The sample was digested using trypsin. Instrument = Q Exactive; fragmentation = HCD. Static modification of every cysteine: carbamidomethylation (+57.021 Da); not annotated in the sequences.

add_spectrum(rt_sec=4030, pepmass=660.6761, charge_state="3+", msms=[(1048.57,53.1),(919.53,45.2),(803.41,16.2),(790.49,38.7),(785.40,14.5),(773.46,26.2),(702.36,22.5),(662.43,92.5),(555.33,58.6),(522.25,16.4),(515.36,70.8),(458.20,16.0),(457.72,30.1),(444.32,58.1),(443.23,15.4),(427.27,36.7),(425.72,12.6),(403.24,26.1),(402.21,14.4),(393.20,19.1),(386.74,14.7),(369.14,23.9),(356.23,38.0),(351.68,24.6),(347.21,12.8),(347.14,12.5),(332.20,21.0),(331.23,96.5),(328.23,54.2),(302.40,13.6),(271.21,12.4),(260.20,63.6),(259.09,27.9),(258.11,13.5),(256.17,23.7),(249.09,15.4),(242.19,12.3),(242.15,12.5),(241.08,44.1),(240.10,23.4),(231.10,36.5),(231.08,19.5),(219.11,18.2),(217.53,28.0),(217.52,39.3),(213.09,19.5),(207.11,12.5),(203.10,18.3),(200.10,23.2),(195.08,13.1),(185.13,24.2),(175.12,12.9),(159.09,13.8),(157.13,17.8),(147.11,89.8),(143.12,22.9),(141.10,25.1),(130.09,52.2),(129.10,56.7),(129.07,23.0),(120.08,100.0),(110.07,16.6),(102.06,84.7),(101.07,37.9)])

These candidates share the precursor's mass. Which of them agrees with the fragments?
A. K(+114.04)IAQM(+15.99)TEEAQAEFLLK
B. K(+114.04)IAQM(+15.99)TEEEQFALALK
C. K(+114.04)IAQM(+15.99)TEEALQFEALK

The answer is B. Ion matches (b and y): 11 for A, 16 for B and 12 for C.

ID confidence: 0.99
Peak annotations:
147.11 y1
260.20 y2
331.23 y3
444.32 y4
515.36 y5
662.43 y6
790.49 y7
919.53 y8
1048.57 y9
356.23 b2
427.27 b3
555.33 b4
702.36 b5
351.68 b5(2+)
803.41 b6
402.21 b6(2+)
129.10 y1-H2O
130.09 y1-NH3
242.19 y2-H2O
773.46 y7-NH3
785.40 b6-H2O
393.20 b6-H2O(2+)
457.72 b7-H2O(2+)
522.25 b8-H2O(2+)
328.23 a2
157.13 internal IA-CO
185.13 internal IA
200.10 internal AQ
203.10 internal TE-CO
213.09 internal TE-H2O
219.11 internal FA
231.08 internal M(+15.99)T-H2O
231.10 internal TE
240.10 internal EQ-H2O
241.08 internal EE-H2O
249.09 internal M(+15.99)T
256.17 internal ALA
258.11 internal EQ
259.09 internal EE
332.20 internal FAL
347.14 internal AQM(+15.99)
403.24 internal FALA
101.07 immonium Q
102.06 immonium E
120.08 immonium F